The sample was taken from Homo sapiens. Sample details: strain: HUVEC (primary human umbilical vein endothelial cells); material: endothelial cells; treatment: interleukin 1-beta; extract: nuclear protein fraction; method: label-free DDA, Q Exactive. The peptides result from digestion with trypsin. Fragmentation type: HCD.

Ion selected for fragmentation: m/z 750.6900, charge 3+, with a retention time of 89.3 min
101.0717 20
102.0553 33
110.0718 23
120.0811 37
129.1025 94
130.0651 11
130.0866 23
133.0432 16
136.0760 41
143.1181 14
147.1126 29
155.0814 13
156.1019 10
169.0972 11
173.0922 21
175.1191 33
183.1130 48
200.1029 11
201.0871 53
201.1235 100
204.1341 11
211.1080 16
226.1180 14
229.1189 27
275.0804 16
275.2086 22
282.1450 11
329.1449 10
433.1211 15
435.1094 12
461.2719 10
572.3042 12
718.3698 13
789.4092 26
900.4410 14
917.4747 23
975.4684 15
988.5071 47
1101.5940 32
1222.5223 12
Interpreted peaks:
147.1126	y1
275.2086	y2
461.2719	y4
718.3698	y6
789.4092	y7
917.4747	y8
988.5071	y9
1101.5940	y10
975.4684	y17²⁺
229.1189	b2
129.1025	y1-H2O
130.0866	y1-NH3
572.3042	y5-NH3
900.4410	y8-NH3
211.1080	b2-H2O
282.1450	b3-H2O
102.0553	a1
201.1235	a2
155.0814	internal AT-H2O
173.0922	internal AT
200.1029	internal AQ
201.0871	internal AE
275.0804	internal C(+57.02)N
329.1449	internal QAE
435.1094	internal C(+57.02)NC(+57.02)
101.0717	imm. Q
133.0432	imm. C(cam)
Putative peptide: EVAEATC(+57.02)NC(+57.02)LLAQAEQADKK isolated at M+1
Probability correct: 0.90
Formula: C91H153N27O35S2
Theoretical neutral mass: 2248.0464 Da
Explained intensity: 72%
Protein match: Protein lin-54 homolog (LIN54, Q6MZP7)
Order taken from the database: E1-V2, E4-L10, E15-Q16, A17-D18